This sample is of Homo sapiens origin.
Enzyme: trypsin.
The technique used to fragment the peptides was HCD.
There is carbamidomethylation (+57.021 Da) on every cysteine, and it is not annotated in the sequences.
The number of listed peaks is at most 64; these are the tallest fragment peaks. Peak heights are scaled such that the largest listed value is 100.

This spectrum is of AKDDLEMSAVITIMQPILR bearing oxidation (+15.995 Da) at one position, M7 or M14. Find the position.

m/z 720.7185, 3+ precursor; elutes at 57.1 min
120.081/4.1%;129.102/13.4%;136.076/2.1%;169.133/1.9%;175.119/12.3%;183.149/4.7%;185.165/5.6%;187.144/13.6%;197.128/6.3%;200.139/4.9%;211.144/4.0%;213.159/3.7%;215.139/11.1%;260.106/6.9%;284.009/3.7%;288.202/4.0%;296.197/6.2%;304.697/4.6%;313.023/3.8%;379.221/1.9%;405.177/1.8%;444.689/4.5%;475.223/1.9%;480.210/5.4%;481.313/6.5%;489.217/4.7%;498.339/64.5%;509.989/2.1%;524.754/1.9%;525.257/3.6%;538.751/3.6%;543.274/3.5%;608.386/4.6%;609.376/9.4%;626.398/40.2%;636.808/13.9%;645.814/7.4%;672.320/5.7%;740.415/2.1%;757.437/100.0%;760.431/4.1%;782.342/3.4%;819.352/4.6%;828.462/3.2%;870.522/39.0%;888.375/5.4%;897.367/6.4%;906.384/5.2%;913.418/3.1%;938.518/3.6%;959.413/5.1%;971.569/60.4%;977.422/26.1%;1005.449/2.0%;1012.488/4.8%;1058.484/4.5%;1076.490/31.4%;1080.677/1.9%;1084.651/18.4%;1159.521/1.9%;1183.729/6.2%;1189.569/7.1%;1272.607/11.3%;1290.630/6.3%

The site is M7, and the peptide is written AKDDLEM(ox)SAVITIMQPILR. When tested against y6 at 757.437, y7 at 870.522 and y8 at 971.569, the placement at M7 holds and the placement at M14 does not.

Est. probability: 98%
Annotation:
m/z 175.12: y1 +R
m/z 288.20: y2 +L
m/z 498.34: y4 +PI
m/z 626.40: y5 +Q
m/z 757.44: y6 +M
m/z 379.22: y6^2
m/z 870.52: y7 +I
m/z 971.57: y8 +T
m/z 1084.65: y9 +I
m/z 1183.73: y10 +V
m/z 200.14: b2 +AK
m/z 543.27: b5 +DDL
m/z 672.32: b6 +E
m/z 819.35: b7 +M(ox)
m/z 906.38: b8 +S
m/z 977.42: b9 +A
m/z 489.22: b9^2
m/z 1076.49: b10 +V
m/z 538.75: b10^2
m/z 1189.57: b11 +I
m/z 1290.63: b12 +T
m/z 645.81: b12^2
m/z 481.31: y4-17
m/z 609.38: y5-17
m/z 740.42: y6-17
m/z 888.38: b8-18
m/z 444.69: b8-18^2
m/z 913.42: b9-64
m/z 959.41: b9-18
m/z 480.21: b9-18^2
m/z 1012.49: b10-64
m/z 1058.48: b10-18
m/z 1272.61: b12-18
m/z 636.81: b12-18^2
m/z 183.15: int(PI-28)
m/z 185.17: int(VI-28)
m/z 187.14: int(IT-28)
m/z 197.13: int(IT-18)
m/z 211.14: int(PI)
m/z 213.16: int(VI)
m/z 215.14: int(IT)
m/z 260.11: int(MQ)
m/z 405.18: int(M(ox)SAV)